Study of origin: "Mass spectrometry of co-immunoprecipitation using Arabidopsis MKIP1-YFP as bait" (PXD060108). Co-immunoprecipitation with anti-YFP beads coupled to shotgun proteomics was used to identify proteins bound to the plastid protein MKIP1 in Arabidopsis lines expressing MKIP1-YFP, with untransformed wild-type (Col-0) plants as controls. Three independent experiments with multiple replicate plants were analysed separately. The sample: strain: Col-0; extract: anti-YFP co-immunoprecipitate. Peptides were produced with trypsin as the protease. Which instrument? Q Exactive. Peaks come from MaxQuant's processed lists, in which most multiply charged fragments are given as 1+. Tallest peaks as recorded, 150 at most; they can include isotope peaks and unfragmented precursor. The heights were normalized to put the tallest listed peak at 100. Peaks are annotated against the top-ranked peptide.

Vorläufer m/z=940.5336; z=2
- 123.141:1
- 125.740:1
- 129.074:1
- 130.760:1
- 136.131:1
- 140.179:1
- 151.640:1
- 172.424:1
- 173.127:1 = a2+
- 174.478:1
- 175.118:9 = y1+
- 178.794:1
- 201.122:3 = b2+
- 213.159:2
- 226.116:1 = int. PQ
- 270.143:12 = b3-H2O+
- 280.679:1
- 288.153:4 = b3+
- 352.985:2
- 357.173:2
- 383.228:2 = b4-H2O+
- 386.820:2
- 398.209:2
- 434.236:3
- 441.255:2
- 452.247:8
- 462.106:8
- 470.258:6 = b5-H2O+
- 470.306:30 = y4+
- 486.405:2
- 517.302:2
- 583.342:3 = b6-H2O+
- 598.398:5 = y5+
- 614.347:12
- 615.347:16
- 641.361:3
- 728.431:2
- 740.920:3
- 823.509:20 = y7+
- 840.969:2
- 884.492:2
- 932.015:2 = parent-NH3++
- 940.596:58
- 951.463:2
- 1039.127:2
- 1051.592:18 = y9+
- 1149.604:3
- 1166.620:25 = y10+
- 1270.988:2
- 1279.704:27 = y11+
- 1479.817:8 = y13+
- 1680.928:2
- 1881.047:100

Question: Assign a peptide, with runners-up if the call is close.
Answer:
1. ISSLSILDNNPQKPVVR (confidence 99%)

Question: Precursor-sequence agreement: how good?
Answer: The calculated value is m/z 940.5336, and the resulting error is 0.0 ppm.